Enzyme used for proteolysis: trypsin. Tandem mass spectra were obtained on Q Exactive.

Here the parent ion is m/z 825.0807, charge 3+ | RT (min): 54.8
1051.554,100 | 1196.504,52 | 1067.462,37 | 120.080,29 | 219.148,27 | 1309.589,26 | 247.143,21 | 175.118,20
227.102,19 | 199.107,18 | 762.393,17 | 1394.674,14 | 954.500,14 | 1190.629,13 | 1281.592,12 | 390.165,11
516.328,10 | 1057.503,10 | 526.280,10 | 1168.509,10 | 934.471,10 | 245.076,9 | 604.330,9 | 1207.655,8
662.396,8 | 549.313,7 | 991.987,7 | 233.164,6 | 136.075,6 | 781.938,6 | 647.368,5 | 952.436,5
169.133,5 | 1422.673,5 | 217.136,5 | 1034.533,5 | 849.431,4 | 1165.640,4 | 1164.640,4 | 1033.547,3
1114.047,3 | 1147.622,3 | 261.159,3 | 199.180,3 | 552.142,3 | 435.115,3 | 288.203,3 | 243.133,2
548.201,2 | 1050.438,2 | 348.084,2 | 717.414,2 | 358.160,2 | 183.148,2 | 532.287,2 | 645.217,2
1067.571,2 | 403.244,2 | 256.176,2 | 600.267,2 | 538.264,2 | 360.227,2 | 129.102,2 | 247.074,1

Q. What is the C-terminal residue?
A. Arginine (R)

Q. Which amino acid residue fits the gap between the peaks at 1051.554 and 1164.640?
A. Taking the difference yields 113.086, in agreement with leucine or isoleucine (L/I), residue mass 113.084.

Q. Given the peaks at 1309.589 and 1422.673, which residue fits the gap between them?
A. It works out to 113.084, which fits leucine or isoleucine (L/I) (residue mass 113.084).

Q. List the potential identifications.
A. {"RVFIMDSCDELIPEYLNFIR": "99%"}

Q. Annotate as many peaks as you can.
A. 175.118 is y1, 288.203 is y2, 549.313 is y4, 662.396 is y5, 954.500 is y7, 1051.554 is y8, 526.280 is y8++, 1164.640 is y9, 256.176 is b2, 403.244 is b3, 516.328 is b4, 647.368 is b5, 762.393 is b6, 849.431 is b7, 952.436 is b8, 1067.462 is b9, 1196.504 is b10, 1309.589 is b11, 1422.673 is b12, 532.287 is y4-NH3, 1033.547 is y8-H2O, 1034.533 is y8-NH3, 120.080 is b2-NH3++, 1050.438 is b9-NH3, 1168.509 is a10, 1281.592 is a11, 1394.674 is a12, 199.107 is internal PE-CO, 219.148 is internal VF-CO, 227.102 is internal PE, 233.164 is internal FI-CO, 243.133 is internal EL, 245.076 is internal DE, 247.074 is internal MD, 247.143 is internal VF, 261.159 is internal FI, 348.084 is internal CDE, 358.160 is internal DEL, 360.227 is internal VFI, 390.165 is internal PEY, 435.115 is internal SCDE, 538.264 is internal YLNF, 136.075 is immonium Y, 1165.640 is y9 iso1